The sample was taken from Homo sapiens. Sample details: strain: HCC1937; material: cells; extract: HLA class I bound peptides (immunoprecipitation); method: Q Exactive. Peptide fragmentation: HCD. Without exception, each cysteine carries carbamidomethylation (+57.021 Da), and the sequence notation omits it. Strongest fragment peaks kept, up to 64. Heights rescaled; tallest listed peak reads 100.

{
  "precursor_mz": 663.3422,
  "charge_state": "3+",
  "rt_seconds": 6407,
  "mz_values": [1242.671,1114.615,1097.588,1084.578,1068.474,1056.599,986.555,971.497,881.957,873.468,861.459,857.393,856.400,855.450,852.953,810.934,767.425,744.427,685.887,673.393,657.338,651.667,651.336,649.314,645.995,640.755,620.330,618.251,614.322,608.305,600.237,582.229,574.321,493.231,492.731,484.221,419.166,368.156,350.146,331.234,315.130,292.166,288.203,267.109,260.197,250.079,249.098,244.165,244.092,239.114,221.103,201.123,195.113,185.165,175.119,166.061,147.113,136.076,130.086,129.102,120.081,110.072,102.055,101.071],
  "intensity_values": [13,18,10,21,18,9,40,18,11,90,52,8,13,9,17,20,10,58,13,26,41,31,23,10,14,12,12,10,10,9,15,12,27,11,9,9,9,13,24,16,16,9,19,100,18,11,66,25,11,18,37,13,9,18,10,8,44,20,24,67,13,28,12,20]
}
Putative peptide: EHTSYKQQLEAVNEAIK [very strong, 99%]
Modifications: none | Mass error: +1.9 ppm | Explained intensity: 72% | Cleavages seen: 15 of 16 | Protein match: Structural maintenance of chromosomes protein 2 (SMC2, O95347) | Organism: Homo sapiens | Neutral mass: 1987.005 Da | Residues whose order the peaks leave open: N13-E14
What each peak is: {"267.109": "b2", "873.468": "y8", "129.102": "y1-18", "249.098": "b2-18", "744.427": "y7", "861.459": "y15(2+)", "147.113": "y1", "657.338": "parent-18(3+)", "986.555": "y9", "110.072": "imm. H", "574.321": "y5", "673.393": "y6", "130.086": "y1-17", "350.146": "b3-18", "136.076": "imm. Y", "101.071": "imm. Q", "810.934": "y14(2+)", "239.114": "a2", "260.197": "y2", "1114.615": "y10", "852.953": "y15-17(2+)", "315.130": "NEA internal", "331.234": "y3", "600.237": "b5-18", "368.156": "b3", "1242.671": "y11", "685.887": "y12(2+)", "856.400": "b7-18", "102.055": "a1", "620.330": "y16(3+)", "244.092": "NE internal", "493.231": "b8-18(2+) M+1", "767.425": "y13(2+)", "1097.588": "y10-17", "649.314": "b11-18(2+)", "618.251": "b5", "292.166": "YK internal", "492.731": "b8-18(2+)"}